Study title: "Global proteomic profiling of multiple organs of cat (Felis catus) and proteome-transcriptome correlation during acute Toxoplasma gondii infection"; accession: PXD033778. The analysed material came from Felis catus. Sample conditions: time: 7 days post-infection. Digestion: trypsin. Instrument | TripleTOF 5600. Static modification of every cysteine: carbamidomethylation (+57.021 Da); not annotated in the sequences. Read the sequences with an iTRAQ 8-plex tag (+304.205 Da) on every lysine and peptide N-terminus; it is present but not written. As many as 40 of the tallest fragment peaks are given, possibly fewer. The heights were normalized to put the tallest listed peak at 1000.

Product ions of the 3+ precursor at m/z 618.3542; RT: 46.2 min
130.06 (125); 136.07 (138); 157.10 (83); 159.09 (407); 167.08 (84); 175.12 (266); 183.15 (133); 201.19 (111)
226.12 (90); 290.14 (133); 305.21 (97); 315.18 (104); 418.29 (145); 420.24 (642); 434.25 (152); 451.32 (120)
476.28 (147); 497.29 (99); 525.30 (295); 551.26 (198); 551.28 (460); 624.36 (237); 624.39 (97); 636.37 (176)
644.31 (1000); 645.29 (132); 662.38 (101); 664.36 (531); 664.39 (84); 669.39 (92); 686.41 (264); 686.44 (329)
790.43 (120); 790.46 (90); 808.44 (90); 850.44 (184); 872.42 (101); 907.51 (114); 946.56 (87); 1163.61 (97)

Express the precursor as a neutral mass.
That works out to 1852.041 Da: (m/z − 1.00728) × 3.

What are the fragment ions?
175.12 (y1 +R) | 476.28 (y4 +STI) | 686.41 (y6 +PI) | 946.56 (y8 +FI) | 525.30 (b2 +GY) | 624.36 (b3 +V) | 808.44 (b5 +PS) | 907.51 (b6 +V) | 669.39 (y6-NH3) | 790.43 (b5-H2O) | 497.29 (a2) | 136.07 (imm(Y))

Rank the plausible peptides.
GYVPSVFIPISTIR
Est. probability: 99%
Other candidates: none

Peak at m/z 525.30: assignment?
It is b2 at m/z 525.30: the first 2 residues (GY), charge 1+.

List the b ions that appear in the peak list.
b2, b3, b5 and b6.

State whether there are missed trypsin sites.
The peptide contains none.

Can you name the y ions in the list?
y1, y4, y6 and y8.